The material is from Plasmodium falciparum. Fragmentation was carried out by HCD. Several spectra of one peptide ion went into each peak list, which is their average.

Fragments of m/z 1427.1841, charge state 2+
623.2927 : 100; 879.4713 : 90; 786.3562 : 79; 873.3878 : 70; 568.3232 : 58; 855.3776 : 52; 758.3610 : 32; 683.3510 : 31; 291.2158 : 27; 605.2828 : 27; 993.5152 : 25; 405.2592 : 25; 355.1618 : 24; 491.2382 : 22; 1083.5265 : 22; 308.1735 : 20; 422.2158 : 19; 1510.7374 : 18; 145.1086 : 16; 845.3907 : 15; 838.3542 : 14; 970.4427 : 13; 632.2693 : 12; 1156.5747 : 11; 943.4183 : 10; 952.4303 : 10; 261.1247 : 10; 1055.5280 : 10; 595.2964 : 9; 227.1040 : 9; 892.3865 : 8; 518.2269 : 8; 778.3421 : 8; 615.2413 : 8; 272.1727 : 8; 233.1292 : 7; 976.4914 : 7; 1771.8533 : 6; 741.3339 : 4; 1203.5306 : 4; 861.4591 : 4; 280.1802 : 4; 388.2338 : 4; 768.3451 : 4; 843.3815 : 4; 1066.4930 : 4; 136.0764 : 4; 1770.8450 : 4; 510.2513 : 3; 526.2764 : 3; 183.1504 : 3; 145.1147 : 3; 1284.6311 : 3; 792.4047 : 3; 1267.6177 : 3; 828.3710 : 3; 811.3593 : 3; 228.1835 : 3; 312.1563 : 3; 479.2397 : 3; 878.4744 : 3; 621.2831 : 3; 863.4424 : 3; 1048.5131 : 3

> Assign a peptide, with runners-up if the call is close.
(+144.10)-YNSNYSPIPYPEQYNPVDYNK(+144.10) - 99%

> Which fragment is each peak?
136.0764 is immonium Y, 145.1086 is tag ion, 227.1040 is internal PE, 233.1292 is internal PY-CO, 261.1247 is internal PY, 280.1802 is a1, 291.2158 is y1, 308.1735 is b1, 312.1563 is internal PVD, 355.1618 is internal PEQ, 388.2338 is y2-NH3, 405.2592 is y2, 422.2158 is b2, 491.2382 is b3-H2O, 518.2269 is internal YPEQ, 568.3232 is y3, 595.2964 is a4, 605.2828 is b4-H2O, 623.2927 is b4, 632.2693 is internal PEQYN, 683.3510 is y4, 758.3610 is a5, 768.3451 is b5-H2O, 778.3421 is internal PYPEQY, 786.3562 is b5, 845.3907 is a6, 855.3776 is b6-H2O, 861.4591 is y6-H2O, 873.3878 is b6, 879.4713 is y6, 952.4303 is b7-H2O, 970.4427 is b7, 976.4914 is y7-NH3, 993.5152 is y7, 1055.5280 is a8, 1066.4930 is b8-NH3, 1083.5265 is b8, 1156.5747 is y8, 1267.6177 is y9-NH3, 1284.6311 is y9, 1510.7374 is y11, 1770.8450 is y13, 1771.8533 is y13 13C

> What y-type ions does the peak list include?
y1, y2, y3, y4, y6, y7, y8, y9, y11 and y13.

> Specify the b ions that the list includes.
b1, b2, b4, b5, b6, b7 and b8.

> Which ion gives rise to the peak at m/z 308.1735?
Identity of m/z 308.1735: b1 - the first residue (Y), charge 1+.